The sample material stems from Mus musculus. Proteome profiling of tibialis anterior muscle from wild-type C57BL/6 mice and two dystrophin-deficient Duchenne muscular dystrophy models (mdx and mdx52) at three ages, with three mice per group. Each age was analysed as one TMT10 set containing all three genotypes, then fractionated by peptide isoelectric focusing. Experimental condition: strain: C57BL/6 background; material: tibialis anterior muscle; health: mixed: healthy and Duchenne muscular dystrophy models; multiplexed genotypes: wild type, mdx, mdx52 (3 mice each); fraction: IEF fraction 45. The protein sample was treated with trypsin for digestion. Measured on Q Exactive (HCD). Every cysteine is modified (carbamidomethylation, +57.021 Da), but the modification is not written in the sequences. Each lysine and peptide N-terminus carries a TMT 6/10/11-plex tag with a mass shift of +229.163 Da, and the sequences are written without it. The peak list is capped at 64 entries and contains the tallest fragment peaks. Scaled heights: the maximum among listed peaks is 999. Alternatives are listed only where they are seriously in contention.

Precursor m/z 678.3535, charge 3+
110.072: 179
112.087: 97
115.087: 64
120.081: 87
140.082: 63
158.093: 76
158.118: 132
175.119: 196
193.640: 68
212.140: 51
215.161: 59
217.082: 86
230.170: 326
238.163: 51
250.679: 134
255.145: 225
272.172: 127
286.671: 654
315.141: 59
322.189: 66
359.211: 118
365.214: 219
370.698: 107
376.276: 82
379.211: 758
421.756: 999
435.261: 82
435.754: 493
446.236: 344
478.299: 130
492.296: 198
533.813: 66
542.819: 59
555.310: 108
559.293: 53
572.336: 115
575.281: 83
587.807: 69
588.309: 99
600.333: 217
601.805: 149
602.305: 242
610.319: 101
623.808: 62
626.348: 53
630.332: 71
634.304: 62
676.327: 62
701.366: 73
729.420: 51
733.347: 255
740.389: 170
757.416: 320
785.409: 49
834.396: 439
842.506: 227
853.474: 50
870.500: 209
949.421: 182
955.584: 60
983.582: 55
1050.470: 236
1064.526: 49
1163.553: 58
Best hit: RADANLLTDTGTESSPR
Confidence: high
Next best: none in contention
PTMs: only the fixed ones
Molecular formula: C80[13C]4H142N25[15N]O32
Calculated monoisotopic mass: 2032.0388 Da
Error: -0.1 ppm
Explained intensity: 66%
Backbone bonds with an ion: 14 of 16
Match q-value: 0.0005
Protein: Exosome complex component RRP46 (Exosc5, Q9CRA8)
Protein's organism: Mus musculus
Neutral mass: 2032.039 Da
Order not shown by the fragments: A2-D3
Fragment ions: 379.21 is b5^2, 286.67 is b3^2, 435.75 is b6^2, 834.40 is y8, 446.24 is y4, 230.17 is tag ion, 757.42 is b5, 733.35 is y7, 1050.47 is y10, 842.51 is a6, 255.15 is y2-NH3, 600.33 is b9^2, 870.50 is b6, 492.30 is b7^2, 175.12 is y1, 949.42 is y9, 740.39 is b5-NH3, 272.17 is y2, 572.34 is b3, 555.31 is b3-NH3, 370.70 is b5-NH3^2, 112.09 is immonium R-NH3, 217.08 is int(TD), 575.28 is y5, 158.09 is y1-NH3, 193.64 is b1^2, 533.81 is b8-H2O^2, 322.19 is b4^2, 676.33 is y6, 955.58 is a7, 542.82 is b8^2, 1163.55 is y11, 983.58 is b7, 626.35 is b4-NH3, 729.42 is a5, 853.47 is b6-NH3, 785.41 is b13-H2O^2